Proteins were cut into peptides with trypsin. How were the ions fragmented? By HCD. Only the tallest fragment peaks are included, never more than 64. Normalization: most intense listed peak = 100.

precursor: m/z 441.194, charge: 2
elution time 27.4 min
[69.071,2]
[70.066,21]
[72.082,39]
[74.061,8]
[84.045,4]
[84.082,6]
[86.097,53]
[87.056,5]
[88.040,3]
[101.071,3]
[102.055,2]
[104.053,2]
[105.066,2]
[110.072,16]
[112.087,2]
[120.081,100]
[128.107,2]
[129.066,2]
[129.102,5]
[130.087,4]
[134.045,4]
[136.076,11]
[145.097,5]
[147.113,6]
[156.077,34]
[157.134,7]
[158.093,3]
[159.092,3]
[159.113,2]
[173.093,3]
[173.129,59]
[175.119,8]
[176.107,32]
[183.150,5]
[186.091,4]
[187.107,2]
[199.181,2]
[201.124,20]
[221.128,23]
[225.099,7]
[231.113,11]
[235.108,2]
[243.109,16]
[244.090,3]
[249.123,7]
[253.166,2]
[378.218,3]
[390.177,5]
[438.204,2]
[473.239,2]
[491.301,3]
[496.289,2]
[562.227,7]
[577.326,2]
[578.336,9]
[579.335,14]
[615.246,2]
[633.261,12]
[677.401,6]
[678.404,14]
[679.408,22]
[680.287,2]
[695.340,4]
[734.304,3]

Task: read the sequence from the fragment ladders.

Precursor m/z 441.194, charge 2+, neutral mass 880.373 Da.

From the C-terminus, the y series, with water plus one proton (19.018) as its origin:
y1 156.077: +137.059 = H
y2 243.109: +87.032 = S
y3 390.177: +147.068 = F
y5 562.227: +172.050 = maybe D + G; order not shown
y6 633.261: +71.034 = A
y7 734.304: +101.043 = T
Difference between MH+ and the last y ion: 147.08 = F

Result: FTA{172.050}FSH, incomplete where a mass is shown.

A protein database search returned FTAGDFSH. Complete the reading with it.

GD weighs 172.048, for the gap of 172.050.
Calculated mass 880.372 Da; observed 880.373 Da.

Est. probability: 99%
Interpreted peaks: 156.08 [y1] | 243.11 [y2] | 390.18 [y3] | 562.23 [y5] | 633.26 [y6] | 734.30 [y7] | 249.12 [b2] | 225.10 [y2-H2O] | 615.25 [y6-H2O] | 231.11 [b2-H2O] | 221.13 [a2] | 74.06 [T immonium] | 88.04 [D immonium] | 110.07 [H immonium] | 120.08 [F immonium]